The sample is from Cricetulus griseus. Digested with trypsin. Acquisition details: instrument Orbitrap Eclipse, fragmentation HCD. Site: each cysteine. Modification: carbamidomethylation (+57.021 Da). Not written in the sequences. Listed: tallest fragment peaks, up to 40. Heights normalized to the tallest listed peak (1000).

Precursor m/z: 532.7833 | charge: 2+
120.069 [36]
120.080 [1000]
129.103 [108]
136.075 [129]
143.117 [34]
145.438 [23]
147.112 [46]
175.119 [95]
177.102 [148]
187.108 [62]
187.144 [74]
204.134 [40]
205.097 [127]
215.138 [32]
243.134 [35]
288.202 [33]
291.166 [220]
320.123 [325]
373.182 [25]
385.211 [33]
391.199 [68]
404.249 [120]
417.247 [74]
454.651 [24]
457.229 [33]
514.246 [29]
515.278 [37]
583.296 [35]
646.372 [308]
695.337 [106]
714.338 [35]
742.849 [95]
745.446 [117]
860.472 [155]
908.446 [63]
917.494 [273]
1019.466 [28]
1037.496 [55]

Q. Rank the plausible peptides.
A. FGDVLEISGK
Estimated confidence: 99%

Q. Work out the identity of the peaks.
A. 120.080 (Imm-F), 129.103 (y1-H2O), 147.112 (y1), 177.102 (a2), 187.108 (y2-NH3), 204.134 (y2), 205.097 (b2), 215.138 (int. LE-CO), 243.134 (int. LE), 291.166 (y3), 320.123 (b3), 385.211 (int. GDVL), 404.249 (y4), 457.229 (int. DVLE), 515.278 (y5-H2O), 646.372 (y6), 745.446 (y7), 860.472 (y8), 917.494 (y9)
Further peaks fit a co-eluting peptide: LGFDKENVYDELR, charge 3, m/z 533.26; its peaks: 175.119 (y1), 288.202 (y2), 417.247 (y3), 695.337 (y5), 908.446 (y7), 1037.496 (y8)